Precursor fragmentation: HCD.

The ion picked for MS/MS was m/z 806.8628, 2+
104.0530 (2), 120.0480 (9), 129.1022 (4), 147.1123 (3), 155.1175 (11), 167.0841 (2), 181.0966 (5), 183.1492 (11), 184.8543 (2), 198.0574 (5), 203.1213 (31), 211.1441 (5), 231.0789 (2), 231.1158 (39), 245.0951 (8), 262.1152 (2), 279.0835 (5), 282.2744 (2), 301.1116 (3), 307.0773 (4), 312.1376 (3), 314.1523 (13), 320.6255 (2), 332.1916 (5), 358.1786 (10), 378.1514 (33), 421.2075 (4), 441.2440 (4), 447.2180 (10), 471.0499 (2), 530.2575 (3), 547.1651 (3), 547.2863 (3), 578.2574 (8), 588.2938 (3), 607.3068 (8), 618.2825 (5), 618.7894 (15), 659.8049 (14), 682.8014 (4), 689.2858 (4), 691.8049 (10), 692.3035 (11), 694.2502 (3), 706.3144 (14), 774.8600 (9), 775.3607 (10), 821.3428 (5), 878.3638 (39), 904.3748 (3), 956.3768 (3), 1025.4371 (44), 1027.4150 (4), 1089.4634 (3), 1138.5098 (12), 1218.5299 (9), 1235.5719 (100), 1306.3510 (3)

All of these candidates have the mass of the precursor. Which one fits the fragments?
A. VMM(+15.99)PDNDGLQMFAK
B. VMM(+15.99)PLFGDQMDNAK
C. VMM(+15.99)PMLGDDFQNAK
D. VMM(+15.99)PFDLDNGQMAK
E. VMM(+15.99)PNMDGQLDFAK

B.

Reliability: 0.99
Explained peaks:
147.1123,y1
332.1916,y3
447.2180,y4
578.2574,y5
706.3144,y6
821.3428,y7
878.3638,y8
1025.4371,y9
1138.5098,y10
1235.5719,y11
618.2825,y11++
691.8049,y12++
231.1158,b2
378.1514,b3
588.2938,b5
129.1022,y1-H2O
689.2858,y6-NH3
1218.5299,y11-NH3
659.8049,y12-CH4SO++
682.8014,y12-H2O++
314.1523,b3-CH4SO
203.1213,a2
774.8600,p-CH4SO++
183.1492,internal PL-CO
211.1441,internal PL
245.0951,internal M(+15.99)P
279.0835,internal MM(+15.99)
301.1116,internal GDQ
358.1786,internal M(+15.99)PL
530.2575,internal PLFGD
104.0530,imm(M)
692.3035,y12++ 13C
775.3607,p-CH4SO++ 13C